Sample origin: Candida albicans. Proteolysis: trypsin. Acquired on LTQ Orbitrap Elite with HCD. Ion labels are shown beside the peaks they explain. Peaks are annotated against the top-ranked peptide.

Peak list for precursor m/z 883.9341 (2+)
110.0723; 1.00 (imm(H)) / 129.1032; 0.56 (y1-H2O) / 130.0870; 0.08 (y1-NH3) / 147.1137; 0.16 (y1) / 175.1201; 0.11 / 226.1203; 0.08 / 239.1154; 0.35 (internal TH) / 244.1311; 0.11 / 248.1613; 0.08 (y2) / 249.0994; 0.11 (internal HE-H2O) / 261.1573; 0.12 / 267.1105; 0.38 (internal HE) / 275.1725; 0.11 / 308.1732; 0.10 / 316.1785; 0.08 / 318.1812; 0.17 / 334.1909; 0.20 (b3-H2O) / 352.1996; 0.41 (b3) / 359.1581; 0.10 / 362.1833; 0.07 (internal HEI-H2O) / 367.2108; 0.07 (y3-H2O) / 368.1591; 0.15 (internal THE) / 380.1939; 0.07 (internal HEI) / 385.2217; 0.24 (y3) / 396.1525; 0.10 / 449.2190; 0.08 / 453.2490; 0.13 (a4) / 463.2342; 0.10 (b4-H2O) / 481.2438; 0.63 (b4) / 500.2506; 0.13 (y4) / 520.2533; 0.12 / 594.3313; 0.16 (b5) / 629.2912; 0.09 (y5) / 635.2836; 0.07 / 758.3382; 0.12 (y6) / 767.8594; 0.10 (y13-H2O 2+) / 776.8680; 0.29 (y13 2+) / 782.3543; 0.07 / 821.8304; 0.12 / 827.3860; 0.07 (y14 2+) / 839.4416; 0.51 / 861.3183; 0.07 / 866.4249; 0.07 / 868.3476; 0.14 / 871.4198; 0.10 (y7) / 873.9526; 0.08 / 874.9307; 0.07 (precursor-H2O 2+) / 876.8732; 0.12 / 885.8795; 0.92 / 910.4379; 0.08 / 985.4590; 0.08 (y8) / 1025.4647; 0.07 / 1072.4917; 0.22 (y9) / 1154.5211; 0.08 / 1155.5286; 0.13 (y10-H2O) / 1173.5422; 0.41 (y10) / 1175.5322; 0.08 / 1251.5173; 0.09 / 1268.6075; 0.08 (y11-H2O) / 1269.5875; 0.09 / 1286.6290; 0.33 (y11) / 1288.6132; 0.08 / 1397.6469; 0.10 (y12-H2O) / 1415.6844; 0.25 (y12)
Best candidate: LTHEITSNIEEDHTK
ID confidence: 0.99
Modifications: none
Formula: C74H119N21O29
Precursor mass error: +3.0 ppm
Cleavages seen: 14 of 14
From protein: Mitochondrial 37S ribosomal protein MRPS17 (CAALFM_C400660WA, Q59SJ6)
Protein positions: 130-144
Observed mass: 1765.854 Da
Stretches of unproven order: none